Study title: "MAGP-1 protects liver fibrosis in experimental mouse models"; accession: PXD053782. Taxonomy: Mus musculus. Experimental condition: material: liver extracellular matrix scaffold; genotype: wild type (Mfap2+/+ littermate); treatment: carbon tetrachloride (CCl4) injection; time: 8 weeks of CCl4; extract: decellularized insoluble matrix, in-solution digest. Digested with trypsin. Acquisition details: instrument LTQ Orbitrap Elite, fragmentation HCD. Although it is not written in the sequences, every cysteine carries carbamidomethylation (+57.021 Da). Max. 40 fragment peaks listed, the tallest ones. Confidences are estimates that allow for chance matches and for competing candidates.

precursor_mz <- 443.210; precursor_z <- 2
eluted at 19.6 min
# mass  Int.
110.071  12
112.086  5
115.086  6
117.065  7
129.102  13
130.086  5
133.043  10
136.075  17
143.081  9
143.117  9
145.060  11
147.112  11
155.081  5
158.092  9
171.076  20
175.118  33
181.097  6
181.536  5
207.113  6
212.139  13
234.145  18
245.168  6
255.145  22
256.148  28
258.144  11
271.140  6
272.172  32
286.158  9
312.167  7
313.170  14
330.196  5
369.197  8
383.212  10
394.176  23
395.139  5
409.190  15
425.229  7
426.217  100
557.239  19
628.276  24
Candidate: SGLAYCSK 0.99
Modifications: only the fixed ones; Elemental formula: C37H60N10O13S; Cleavages seen: 6 of 7; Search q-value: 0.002; From protein: Leupaxin (Lpxn, Q99N69); Position in protein: 194-201; Organism: Mus musculus
Peak labels:
a_2 117.065
y_1-H2O 129.102
y_1-NH3 130.086
imm C(cam) 133.043
imm Y 136.075
b_2 145.060
y_1 147.112
y_2 234.145
b_3 258.144
y_3 394.176
internal AYC 395.139
y_4 557.239
y_5 628.276